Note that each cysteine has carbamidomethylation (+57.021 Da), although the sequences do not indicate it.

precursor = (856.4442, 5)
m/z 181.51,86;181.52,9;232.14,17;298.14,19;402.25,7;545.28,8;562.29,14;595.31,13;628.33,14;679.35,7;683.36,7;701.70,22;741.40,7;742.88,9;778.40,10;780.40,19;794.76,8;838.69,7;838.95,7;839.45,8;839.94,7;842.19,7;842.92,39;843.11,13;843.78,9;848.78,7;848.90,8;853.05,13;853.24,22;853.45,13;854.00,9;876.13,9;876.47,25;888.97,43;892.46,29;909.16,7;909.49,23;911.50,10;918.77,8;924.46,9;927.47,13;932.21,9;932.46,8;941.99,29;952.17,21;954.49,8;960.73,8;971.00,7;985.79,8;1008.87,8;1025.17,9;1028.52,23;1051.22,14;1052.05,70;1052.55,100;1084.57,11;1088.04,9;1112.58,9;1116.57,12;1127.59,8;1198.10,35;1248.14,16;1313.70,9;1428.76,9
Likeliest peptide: TTVLEGVKPPIKADM[Oxidation]TSRPDQVFVVEPAEVTFTNYAVGR, 90%
PTMs: oxidation on M15
Monoisotopic mass: 4277.2042 Da
Intensity explained: 25%
Bond coverage: 11 of 38
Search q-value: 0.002
Measured neutral mass: 4277.185 Da
Peaks accounted for:
* 876.47 = b24+++ isotope
* 909.49 = b25+++ isotope
* 1028.52 = y9
* 853.24 = p-NH3^5 isotope
* 952.17 = b26+++
* 780.40 = y7
* 232.14 = y2
* 1051.22 = b29+++
* 927.47 = y8
* 853.05 = p-NH3^5
* 853.45 = p-NH3^5 2nd isotope
* 843.11 = b23+++
* 1313.70 = b24++
* 876.13 = b24+++
* 1127.59 = y10
* 909.16 = b25+++
* 679.35 = y6
* 402.25 = y4

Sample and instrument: The sample was sourced from Chlamydomonas reinhardtii. The sample: strain: CC-4422 (dhc1b-3, mt+); genotype: dhc1b-3 temperature-sensitive dynein-2 heavy chain mutant; material: cilia; treatment: 34 °C for 10 hours, in situ DSSO cross-linking; medium: Tris-acetate-phosphate (TAP); extract: DSSO cross-linked peptides, size exclusion chromatography fraction; fraction: SEC B2. Protease used: trypsin. Spectra were acquired on Orbitrap Eclipse.